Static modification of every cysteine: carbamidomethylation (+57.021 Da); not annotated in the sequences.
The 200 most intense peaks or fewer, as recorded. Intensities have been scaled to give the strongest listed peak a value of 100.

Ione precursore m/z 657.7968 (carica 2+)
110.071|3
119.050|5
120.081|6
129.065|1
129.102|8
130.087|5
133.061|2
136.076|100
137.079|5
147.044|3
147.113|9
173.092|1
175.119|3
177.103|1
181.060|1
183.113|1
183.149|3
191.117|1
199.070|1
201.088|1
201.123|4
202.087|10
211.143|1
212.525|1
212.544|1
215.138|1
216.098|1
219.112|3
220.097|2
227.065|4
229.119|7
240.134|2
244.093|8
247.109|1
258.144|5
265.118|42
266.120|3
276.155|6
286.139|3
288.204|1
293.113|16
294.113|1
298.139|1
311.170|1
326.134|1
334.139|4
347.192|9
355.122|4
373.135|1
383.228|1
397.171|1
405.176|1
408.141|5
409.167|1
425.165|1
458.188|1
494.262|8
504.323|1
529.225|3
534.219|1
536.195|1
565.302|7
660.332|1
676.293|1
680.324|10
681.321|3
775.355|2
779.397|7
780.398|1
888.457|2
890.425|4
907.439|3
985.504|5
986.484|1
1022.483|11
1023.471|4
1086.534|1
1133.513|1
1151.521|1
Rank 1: unidentified

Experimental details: Proteins were digested with trypsin. The data come from Q Exactive.